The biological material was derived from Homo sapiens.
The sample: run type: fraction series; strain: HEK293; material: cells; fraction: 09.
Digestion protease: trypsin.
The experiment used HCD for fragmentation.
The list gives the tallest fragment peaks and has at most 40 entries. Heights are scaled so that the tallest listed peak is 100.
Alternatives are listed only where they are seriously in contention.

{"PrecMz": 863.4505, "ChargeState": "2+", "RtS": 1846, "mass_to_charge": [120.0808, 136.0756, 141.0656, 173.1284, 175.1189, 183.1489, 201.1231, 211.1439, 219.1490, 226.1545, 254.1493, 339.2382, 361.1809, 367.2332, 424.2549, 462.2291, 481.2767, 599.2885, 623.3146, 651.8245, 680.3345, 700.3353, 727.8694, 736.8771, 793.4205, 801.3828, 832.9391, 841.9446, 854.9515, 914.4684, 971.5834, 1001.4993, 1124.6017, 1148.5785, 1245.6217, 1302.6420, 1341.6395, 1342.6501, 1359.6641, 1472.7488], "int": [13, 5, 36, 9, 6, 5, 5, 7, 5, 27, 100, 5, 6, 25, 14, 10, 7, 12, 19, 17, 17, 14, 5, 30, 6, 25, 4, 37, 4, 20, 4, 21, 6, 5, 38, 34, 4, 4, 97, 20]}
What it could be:
* (carb)-PLLGGPFSLTTHTGER: 99%
Elemental formula: C76H120N22O24
Calculated monoisotopic mass: 1724.8846 Da
Error: +1.1 ppm
Bonds covered: 13 of 15
Observed mass: 1724.886 Da
Stretches of unproven order: P6-F7, G14-E15
Identified fragments:
120.08 immonium F
141.07 b1
173.13 internal SL-CO
175.12 y1
201.12 internal SL
226.15 a2
254.15 b2
339.24 a3
361.18 y3
367.23 b3
424.25 b4
462.23 y4
481.28 b5
599.29 y5
623.31 y11 2+
651.82 y12 2+
680.33 y13 2+
700.34 y6
727.87 y14-H2O 2+
736.88 y14 2+
793.42 y15 2+
801.38 y7
914.47 y8
1001.50 y9
1245.62 y11
1302.64 y12
1359.66 y13
1472.75 y14